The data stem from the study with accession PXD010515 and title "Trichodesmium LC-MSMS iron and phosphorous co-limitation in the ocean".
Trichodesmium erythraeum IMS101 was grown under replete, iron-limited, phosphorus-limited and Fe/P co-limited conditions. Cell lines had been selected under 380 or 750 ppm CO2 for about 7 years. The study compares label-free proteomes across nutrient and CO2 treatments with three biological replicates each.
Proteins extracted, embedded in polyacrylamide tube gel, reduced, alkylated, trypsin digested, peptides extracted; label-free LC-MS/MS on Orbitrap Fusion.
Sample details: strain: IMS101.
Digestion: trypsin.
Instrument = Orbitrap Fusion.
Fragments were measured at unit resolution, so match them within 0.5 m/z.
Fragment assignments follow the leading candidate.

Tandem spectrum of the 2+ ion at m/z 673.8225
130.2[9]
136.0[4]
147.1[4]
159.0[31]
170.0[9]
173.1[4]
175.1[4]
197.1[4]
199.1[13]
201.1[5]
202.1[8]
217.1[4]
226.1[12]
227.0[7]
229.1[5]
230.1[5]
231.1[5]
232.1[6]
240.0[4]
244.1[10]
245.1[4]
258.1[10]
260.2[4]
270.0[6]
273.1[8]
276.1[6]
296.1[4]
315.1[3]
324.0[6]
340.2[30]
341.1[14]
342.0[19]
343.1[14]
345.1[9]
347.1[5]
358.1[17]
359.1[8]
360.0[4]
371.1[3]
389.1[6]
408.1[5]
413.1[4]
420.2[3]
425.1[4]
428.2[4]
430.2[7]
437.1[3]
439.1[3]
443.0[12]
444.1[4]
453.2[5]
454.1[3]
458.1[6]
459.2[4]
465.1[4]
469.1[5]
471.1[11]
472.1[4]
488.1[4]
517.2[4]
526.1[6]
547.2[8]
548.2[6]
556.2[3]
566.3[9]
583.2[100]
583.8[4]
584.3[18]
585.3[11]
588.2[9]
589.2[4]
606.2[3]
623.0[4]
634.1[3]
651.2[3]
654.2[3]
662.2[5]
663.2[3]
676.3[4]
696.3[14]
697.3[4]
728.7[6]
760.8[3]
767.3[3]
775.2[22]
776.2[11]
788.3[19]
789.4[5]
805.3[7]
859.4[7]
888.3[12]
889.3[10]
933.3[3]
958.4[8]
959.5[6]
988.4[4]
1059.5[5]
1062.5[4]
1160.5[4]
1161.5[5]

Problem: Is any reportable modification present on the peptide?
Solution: No, none to report.

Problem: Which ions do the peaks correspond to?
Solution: y1 +K (147.1) | y3 +NP (358.1) | y5 +PQ (583.2) | y6 +I (696.3) | y7 +Y (859.4) | y8 +E (988.4) | y10 +GD (1160.5) | b3 +WGD (359.1) | b4 +E (488.1) | b5 +Y (651.2) | y3-H2O (340.2) | y5-NH3 (566.3) | b3-NH3 (342.0) | b4-NH3 (471.1) | b2-H2O or y2-H2O (226.1) | y2 or b2 (244.1) | imm Y (136.0) | b4-NH3+i (472.1) | y6+i (697.3)

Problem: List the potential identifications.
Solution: WGDEYIPQNPK - secure

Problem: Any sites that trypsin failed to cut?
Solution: None.

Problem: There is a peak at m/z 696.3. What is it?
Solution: The m/z 696.3 peak is y6, meaning the last 6 residues (IPQNPK), charge 1+.

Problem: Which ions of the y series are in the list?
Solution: y1, y3, y5, y6, y7, y8 and y10.

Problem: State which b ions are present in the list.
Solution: b3, b4 and b5.